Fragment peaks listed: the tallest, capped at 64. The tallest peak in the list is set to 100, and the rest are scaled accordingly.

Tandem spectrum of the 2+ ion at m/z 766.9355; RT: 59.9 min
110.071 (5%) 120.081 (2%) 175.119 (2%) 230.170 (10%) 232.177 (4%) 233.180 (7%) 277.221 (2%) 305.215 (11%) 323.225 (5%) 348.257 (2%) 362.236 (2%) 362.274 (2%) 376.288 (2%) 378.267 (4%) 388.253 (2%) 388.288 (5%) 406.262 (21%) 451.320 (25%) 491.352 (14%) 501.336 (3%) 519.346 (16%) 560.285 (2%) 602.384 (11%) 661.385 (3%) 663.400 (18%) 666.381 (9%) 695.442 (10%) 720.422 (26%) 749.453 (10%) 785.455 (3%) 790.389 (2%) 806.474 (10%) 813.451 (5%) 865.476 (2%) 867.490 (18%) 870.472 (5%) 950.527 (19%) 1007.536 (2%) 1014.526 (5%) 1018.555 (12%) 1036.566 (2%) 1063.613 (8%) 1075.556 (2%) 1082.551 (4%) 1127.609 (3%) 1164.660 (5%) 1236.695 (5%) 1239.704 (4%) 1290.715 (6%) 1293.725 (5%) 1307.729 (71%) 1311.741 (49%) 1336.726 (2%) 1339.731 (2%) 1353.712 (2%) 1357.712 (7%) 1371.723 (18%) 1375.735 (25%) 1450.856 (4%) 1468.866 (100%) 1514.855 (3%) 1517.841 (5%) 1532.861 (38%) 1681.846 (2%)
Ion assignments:
ion	m/z
precursor	1532.861
y4	720.422
y1	451.320
b1	406.262
y6-64	950.527
y3	663.400
y5	867.490
b2	519.346
a2	491.352
b7-64	1018.555
b3-64	602.384
whole tag	305.215
b5-64	806.474
b4-64	749.453
b3	666.381
y7-64	1063.613
b4	813.451
y6	1014.526
b5	870.472
b7	1082.551
a1	378.267
b2-18	501.336
a4	785.455
y7	1127.609
imm. F	120.081
ID: (tmtpro)-TIM(ox)FGPDK(tmtpro), probability 0.99
Chemical formula: C57[13C]14H115N11[15N]4O19S
Theoretical neutral mass: 1531.8565 Da
Precursor error: -0.1 ppm
Matched intensity: 44%
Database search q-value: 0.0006
Neutral mass: 1531.856 Da
Termini: one end was not made by the enzyme

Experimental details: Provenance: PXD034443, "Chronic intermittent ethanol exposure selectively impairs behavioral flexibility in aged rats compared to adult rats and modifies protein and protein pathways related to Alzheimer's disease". Species: Rattus norvegicus. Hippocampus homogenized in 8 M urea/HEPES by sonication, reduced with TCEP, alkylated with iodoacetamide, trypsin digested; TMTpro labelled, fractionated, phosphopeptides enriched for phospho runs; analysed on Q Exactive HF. Digestion of the proteins employed trypsin. Which instrument? Q Exactive HF.